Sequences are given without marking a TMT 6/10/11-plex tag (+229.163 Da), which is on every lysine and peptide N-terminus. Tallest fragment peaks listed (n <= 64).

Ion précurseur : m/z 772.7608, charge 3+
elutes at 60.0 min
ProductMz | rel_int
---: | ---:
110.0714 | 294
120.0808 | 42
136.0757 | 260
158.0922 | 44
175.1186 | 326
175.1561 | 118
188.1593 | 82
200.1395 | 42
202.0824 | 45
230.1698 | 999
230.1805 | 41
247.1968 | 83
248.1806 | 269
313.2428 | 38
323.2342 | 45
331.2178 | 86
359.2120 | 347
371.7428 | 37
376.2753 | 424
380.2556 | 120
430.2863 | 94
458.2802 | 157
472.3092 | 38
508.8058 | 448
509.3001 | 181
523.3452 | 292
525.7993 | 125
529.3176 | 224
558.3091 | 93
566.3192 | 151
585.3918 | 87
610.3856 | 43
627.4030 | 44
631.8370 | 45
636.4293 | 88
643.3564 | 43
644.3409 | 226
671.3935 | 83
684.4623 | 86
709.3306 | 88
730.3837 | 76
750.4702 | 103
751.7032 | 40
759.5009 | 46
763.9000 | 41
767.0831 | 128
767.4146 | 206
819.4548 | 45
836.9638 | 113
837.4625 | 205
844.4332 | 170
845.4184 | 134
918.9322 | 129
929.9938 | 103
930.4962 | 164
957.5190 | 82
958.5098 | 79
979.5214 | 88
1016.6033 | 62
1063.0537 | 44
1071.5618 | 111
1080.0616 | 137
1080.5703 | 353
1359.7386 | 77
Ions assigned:
y1-NH3 158.09
y1 175.12
intact tag 230.17
y3²⁺ 323.23
a1 331.22
b1 359.21
y4-NH3²⁺ 371.74
y4²⁺ 380.26
a2 430.29
b2 458.28
y6²⁺ 508.81
b3 529.32
y7²⁺ 566.32
NIK internal 585.39
b4 643.36
y4 759.50
precursor-NH3³⁺ 767.08
precursor-NH3³⁺ isotope 767.41
b6 844.43
y14²⁺ 929.99
y14²⁺ isotope 930.50
b7 957.52
y15²⁺ 979.52
y6 1016.60
b15-NH3²⁺ 1063.05
y9 1359.74
Peptide matches:
- EVANSNILN[Deamidated]DQENIKR (confidence 95%)
Modifications: deamidation on N9
Formula: C92[13C]8H168N26[15N]2O34
Bond coverage: 11 of 15
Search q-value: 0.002
From protein: Translation initiation factor eIF2B subunit epsilon (PF3D7_1213900, A0A144A0U7)
Observed mass: 2315.261 Da
Order taken from the database: S5-N6, L8-N9, Q11-E12, I14-K15

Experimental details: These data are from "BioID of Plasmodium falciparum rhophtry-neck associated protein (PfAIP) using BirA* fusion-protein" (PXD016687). This sample is of Plasmodium falciparum origin. The study characterises the rhoptry protein ARO and its interacting protein AIP in Plasmodium falciparum and their role in red blood cell invasion. Proximity biotinylation (DiQ-BioID) was used: parasites expressing PfAIP-2xFKBP-GFP and a mCherry-FRB-BirA* ligase were split into rapalog-treated and untreated cultures, biotinylated proteins were enriched and compared by TMT labelling. The digestion used trypsin.